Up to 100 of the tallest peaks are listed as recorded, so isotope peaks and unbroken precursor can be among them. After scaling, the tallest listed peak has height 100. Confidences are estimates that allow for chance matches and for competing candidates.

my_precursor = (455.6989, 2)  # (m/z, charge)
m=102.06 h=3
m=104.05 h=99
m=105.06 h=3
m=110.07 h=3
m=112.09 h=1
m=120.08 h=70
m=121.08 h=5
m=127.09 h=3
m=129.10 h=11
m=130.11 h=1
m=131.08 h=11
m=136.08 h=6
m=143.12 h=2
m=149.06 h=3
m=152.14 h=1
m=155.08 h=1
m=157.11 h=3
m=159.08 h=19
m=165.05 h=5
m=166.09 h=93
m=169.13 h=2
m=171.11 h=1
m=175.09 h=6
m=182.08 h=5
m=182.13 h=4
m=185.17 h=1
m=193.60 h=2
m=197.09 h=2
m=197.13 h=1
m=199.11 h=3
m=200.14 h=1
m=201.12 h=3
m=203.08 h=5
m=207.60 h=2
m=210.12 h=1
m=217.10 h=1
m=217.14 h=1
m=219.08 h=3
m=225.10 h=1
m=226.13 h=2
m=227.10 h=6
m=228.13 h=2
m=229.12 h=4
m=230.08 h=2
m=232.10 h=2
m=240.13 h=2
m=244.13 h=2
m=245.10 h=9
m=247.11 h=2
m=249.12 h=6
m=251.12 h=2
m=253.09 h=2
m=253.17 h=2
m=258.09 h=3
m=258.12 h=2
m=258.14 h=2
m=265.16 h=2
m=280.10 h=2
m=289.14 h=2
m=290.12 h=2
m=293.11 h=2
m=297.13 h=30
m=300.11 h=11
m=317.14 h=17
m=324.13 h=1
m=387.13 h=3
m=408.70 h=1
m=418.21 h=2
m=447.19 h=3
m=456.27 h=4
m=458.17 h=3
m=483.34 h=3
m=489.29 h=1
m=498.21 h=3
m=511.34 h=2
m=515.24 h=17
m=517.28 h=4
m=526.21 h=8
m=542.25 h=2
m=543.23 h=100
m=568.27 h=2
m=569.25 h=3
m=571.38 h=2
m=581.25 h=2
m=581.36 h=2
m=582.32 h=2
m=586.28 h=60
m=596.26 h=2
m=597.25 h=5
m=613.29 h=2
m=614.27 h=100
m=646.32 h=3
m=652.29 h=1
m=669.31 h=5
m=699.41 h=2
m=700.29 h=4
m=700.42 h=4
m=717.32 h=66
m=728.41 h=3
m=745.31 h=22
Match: RC(cam)PEAMF (probable, 95%)
Chemical formula: C38H59N11O11S2
Error: -0.5 ppm
Share of listed intensity explained: 78%
Taxon: Caenorhabditis elegans
Identified fragments: immonium E (102.06); immonium M (104.05); immonium M iso1 (105.06); immonium R-NH3 (112.09); immonium F (120.08); immonium F iso1 (121.08); y1 (166.09); internal AM-CO (175.09); internal PE-CO (199.11); internal AM (203.08); internal PE (227.10); internal C(cam)P (258.09); a2 (289.14); y2 (297.13); b2-NH3 (300.11); b2 (317.14); internal C(cam)PE (387.13); prec-NH3 2+ (447.19); internal C(cam)PEA (458.17); a4 (515.24); b4-NH3 (526.21); b4 (543.23); a5 (586.28); b5-H2O (596.26); b5-NH3 (597.25); b5 (614.27); a6 (717.32); b6 (745.31)

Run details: Organism(s): Caenorhabditis elegans. Sample conditions: strain: syp-4::ha(ie29); gfp::cosa-1(meIs8); genotype: HA-tagged SYP-4, GFP-tagged COSA-1; material: meiotic nuclei from germline; time: young adult (48 hours after L1); medium: peptone-enriched nematode growth medium with E. coli OP50; treatment: bait: anti-HA antibody (SYP-4::HA); extract: anti-HA immunoprecipitation, in-gel digestion. Proteins were cut into peptides with chymotrypsin.